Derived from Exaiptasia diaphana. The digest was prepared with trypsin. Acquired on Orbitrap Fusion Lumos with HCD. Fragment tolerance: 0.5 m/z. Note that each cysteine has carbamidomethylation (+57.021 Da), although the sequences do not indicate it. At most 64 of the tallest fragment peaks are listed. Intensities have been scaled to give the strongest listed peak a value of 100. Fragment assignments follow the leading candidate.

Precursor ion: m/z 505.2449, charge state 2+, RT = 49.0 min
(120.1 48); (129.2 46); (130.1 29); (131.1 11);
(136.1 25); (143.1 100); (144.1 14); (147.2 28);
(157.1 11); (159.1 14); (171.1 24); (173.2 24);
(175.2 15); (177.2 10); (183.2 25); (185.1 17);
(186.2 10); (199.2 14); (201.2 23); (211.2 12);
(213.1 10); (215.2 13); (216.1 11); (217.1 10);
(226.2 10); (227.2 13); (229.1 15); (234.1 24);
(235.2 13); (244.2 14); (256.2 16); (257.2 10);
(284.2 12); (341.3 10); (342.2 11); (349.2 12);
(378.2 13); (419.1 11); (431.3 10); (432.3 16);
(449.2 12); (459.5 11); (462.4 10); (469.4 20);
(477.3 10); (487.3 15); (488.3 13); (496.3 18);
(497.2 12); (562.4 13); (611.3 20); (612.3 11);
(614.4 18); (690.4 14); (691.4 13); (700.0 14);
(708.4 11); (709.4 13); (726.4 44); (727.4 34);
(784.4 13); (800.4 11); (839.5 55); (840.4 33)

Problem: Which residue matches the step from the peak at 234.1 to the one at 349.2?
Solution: They sit 115.1 apart, and that matches aspartate (D) (residue mass 115.0).

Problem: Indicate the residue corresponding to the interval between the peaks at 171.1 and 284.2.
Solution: Delta = 113.1; match: leucine or isoleucine (L/I) (residue mass 113.1).

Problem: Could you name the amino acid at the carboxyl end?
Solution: The residue is lysine (K).

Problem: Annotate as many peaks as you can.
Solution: 147.2 [y1]; 234.1 [y2]; 349.2 [y3]; 611.3 [y5]; 726.4 [y6]; 839.5 [y7]; 171.1 [b2]; 284.2 [b3]; 129.2 [y1-H2O]; 143.1 [a2]; 256.2 [a3]; 120.1 [immonium F]; 840.4 [y7 isotope]

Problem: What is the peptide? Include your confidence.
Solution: GLLDDFDSK
Conf.: 0.99

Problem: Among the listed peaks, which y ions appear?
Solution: y1, y2, y3, y5, y6 and y7.

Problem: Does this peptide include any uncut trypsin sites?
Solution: None.